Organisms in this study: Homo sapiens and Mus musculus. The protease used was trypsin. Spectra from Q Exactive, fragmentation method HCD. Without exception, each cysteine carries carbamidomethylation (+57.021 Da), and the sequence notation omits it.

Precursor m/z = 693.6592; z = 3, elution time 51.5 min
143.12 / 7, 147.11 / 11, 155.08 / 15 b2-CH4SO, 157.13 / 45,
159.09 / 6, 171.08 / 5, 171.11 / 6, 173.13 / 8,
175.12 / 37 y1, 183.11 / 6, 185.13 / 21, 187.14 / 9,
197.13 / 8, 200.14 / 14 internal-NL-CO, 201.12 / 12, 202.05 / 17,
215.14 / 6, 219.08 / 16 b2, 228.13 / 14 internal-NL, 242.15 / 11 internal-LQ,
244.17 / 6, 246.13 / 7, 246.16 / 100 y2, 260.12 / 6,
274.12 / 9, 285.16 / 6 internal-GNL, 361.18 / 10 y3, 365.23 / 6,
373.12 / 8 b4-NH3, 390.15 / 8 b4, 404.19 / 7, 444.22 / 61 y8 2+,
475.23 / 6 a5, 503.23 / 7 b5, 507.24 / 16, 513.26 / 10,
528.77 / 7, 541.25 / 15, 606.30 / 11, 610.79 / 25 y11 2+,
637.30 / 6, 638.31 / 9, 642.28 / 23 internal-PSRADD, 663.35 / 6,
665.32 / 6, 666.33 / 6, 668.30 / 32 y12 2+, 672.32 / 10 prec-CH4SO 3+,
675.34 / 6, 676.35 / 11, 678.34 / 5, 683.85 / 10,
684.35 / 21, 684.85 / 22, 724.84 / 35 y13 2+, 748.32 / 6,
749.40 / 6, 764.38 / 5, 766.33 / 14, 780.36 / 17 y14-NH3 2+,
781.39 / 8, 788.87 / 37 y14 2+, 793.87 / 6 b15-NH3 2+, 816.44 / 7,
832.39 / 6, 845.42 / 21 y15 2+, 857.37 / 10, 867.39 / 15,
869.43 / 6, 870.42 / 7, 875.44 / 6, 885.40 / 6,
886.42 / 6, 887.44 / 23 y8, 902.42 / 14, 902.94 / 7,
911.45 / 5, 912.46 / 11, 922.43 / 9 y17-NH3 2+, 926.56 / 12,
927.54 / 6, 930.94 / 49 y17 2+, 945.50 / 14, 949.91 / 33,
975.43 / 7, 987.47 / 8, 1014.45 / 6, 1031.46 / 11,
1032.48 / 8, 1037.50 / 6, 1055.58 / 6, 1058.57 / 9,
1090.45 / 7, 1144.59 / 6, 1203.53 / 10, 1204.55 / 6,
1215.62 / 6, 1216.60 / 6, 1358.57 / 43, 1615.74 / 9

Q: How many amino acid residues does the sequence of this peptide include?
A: Peptide length = 19 residues.

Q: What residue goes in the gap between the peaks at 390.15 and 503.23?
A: Difference 113.08, in line with leucine or isoleucine (L/I) (residue mass 113.08).

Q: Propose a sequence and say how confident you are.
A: AM(ox)GNLQIDFADPSRADDAR (confident)

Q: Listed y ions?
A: y1, y2, y3, y8, y11, y12, y13, y14, y15 and y17.

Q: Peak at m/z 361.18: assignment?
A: That's y3 at m/z 361.18, in other words the last 3 residues (DAR), charge 1+.

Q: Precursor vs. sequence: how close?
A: Taking 693.6568 as the calculated m/z, the error equals +3.4 ppm.